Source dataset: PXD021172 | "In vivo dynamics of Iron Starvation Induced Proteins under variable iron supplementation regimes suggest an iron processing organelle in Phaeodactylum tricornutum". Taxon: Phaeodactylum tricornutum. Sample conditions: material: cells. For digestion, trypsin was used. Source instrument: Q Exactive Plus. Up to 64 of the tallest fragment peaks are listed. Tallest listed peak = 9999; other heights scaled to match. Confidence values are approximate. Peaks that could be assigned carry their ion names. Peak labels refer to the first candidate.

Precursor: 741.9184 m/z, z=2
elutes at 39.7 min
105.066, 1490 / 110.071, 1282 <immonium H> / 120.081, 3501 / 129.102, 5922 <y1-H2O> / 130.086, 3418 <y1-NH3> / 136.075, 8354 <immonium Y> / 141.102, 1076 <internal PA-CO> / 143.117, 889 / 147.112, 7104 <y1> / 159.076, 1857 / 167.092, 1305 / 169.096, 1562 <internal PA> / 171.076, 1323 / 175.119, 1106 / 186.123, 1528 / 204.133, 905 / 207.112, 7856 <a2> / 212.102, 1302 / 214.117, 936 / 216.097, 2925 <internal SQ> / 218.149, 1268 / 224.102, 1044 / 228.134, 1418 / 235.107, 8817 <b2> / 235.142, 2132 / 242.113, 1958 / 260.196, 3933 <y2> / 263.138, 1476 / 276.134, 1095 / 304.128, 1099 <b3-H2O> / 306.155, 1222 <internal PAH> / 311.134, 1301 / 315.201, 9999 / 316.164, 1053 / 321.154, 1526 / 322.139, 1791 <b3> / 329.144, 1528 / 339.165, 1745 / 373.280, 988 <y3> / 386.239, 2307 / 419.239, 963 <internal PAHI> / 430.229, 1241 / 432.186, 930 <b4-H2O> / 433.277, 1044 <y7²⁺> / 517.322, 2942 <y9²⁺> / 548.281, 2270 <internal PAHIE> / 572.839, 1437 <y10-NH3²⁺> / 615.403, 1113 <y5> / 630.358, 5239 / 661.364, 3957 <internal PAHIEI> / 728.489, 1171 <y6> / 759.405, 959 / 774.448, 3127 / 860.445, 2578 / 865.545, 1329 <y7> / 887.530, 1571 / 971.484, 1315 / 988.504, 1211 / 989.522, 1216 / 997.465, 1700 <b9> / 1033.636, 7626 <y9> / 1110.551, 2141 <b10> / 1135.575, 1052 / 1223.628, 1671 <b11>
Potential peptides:
* YASQPAHIEIILK (99%)
Modifications: none; Explained intensity: 57%; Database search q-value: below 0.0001
Further peaks fit a co-eluting peptide: GTTSFQTEPFAPAK, charge 2, m/z 741.37; its peaks: b2 159.076, y2 218.149, y3 315.201, y4 386.239, y6 630.358, y7 759.405, y8 860.445, y9 988.504, y10 1135.575